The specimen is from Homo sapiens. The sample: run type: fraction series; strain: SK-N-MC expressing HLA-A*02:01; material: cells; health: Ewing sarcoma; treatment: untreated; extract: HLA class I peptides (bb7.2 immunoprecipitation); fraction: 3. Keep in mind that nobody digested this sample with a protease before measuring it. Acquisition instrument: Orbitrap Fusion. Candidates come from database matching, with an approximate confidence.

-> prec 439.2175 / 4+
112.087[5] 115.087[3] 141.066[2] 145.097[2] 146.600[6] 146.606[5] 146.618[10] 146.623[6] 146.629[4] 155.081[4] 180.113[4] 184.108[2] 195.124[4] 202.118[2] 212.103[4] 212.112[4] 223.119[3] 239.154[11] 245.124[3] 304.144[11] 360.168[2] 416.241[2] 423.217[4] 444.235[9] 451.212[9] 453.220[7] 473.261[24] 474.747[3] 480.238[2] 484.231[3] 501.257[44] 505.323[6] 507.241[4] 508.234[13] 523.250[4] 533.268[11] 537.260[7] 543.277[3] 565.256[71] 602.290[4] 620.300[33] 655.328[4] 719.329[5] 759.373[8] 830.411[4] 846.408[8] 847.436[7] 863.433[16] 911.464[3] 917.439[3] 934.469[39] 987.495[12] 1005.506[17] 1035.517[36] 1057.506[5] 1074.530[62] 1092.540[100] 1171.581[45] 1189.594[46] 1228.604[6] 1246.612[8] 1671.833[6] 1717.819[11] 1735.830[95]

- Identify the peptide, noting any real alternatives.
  {"RM(+15.99)FGGPGTASRPSSSRS": "99%"}

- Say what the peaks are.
  523.250 y5; 620.300 y6; 863.433 y8; 934.469 y9; 1035.517 y10; 1092.540 y11; 1189.594 y12; 1246.612 y13; 304.144 b2; 451.212 b3; 508.234 b4; 565.256 b5; 719.329 b7; 360.168 b7²⁺; 245.124 y2-NH3; 602.290 y6-H2O; 759.373 y7-NH3; 846.408 y8-NH3; 917.439 y9-NH3; 1074.530 y11-H2O; 1171.581 y12-H2O; 1228.604 y13-H2O; 444.235 b4-CH4SO; 501.257 b5-CH4SO; 655.328 b7-CH4SO; 423.217 a3; 480.238 a4; 537.260 a5; 155.081 GP internal; 212.103 GGP internal; 112.087 immonium R-NH3

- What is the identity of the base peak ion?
  m/z 1092.540 is labelled y11, which refers to the last 11 residues (GTASRPSSSRS), charge 1+.